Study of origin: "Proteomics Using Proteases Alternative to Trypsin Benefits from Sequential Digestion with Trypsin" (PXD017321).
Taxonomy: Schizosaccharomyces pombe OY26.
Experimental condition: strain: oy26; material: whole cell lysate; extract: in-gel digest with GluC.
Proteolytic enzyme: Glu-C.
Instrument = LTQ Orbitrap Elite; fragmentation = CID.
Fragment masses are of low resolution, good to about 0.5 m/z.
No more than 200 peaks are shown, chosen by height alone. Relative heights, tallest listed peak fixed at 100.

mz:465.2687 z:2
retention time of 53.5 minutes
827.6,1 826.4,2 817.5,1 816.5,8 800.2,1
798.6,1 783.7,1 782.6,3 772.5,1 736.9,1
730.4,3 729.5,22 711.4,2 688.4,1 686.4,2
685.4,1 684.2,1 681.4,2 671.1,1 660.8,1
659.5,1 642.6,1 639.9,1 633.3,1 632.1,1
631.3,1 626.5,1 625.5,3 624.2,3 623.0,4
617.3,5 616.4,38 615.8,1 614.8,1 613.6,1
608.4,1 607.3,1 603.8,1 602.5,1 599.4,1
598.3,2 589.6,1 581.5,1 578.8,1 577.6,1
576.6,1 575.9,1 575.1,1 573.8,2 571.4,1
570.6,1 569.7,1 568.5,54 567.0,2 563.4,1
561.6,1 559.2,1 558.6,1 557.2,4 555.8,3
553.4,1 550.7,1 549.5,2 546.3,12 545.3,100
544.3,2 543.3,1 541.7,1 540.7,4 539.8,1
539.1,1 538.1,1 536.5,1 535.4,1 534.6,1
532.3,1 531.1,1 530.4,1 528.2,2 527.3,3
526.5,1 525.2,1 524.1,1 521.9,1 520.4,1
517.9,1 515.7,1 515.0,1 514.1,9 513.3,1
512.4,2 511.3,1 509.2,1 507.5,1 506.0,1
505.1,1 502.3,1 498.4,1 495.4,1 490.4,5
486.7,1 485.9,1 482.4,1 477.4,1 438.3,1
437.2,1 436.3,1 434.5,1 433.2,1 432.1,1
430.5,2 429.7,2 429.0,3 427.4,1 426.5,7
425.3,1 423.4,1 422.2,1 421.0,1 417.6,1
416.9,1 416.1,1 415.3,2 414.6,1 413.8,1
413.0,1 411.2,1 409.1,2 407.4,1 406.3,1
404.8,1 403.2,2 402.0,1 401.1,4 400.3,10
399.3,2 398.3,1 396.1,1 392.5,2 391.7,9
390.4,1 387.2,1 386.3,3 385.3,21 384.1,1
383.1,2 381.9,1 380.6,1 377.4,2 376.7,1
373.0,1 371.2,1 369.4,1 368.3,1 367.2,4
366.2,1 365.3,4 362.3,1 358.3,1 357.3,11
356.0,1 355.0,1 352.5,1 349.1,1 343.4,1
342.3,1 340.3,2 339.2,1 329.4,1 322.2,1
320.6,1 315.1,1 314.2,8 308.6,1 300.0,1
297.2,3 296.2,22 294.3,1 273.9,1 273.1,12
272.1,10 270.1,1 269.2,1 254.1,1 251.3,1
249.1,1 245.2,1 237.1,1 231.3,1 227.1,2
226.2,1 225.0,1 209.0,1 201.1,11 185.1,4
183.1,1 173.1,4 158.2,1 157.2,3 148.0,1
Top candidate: ISIAPAKTE [0.99]
Modifications: none
Formula: C41H72N10O14
Calculated mass: 928.5229 Da
Error: -0.1 ppm
Intensity explained: 50%
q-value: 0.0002
Observed mass: 928.523 Da
Labelled peaks: 545.3 y5 | 616.4 y6 | 296.2 b3-H2O | 729.5 y7 | 385.3 b4 | 546.3 y5 13C | 273.1 y5²⁺ | 357.3 a4 | 201.1 b2 | 314.2 b3 | 816.5 y8 | 617.3 y6 13C | 173.1 a2 | 367.2 b4-H2O | 365.3 y7²⁺ | 730.4 y7 13C | 527.3 y5-H2O | 782.6 b8 | 386.3 b4 13C | 368.3 b4-H2O 13C | 783.7 b8 13C | 817.5 y8 13C